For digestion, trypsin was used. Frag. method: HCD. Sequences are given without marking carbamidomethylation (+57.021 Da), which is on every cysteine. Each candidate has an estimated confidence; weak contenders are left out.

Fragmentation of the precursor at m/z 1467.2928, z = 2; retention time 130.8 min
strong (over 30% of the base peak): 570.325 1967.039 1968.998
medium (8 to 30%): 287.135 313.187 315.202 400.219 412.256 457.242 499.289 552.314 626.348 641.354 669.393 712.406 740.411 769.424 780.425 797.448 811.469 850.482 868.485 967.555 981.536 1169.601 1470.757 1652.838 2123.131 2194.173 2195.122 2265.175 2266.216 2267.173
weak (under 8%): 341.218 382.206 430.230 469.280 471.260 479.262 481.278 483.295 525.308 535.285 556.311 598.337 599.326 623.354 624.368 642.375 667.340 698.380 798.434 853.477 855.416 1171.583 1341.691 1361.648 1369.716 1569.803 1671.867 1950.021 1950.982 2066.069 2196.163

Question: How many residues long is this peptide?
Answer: The peptide is 31 residues long.

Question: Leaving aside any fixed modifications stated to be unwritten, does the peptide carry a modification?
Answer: The answer is no.

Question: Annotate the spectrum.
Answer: {"287.135": "int SAQ", "313.187": "int AQL", "315.202": "y3", "341.218": "int QLV", "400.219": "int SAQL", "412.256": "int AQLV", "430.230": "y4", "457.242": "b5", "552.314": "b6-H2O", "570.325": "b6", "626.348": "y6", "669.393": "b7", "811.469": "b9", "850.482": "b10-H2O", "853.477": "y8", "868.485": "b10", "967.555": "b11", "981.536": "y10", "1169.601": "y12", "1369.716": "y14", "1470.757": "y15", "1569.803": "y16", "1652.838": "y17-H2O", "1950.021": "y20-NH3", "1967.039": "y20", "2066.069": "y21", "2123.131": "y22", "2194.173": "b24", "2265.175": "y24"}

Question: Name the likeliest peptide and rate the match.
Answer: AVSAQLVAAGVPAQTVTSIGMGALNPVDPAK (very strong)

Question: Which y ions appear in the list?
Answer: y3, y4, y6, y8, y10, y12, y14, y15, y16, y20, y21, y22 and y24.

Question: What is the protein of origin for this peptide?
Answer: Putative outer membrane protein (yiaD, Q6MJK7, Bdellovibrio bacteriovorus), residues 159 to 189.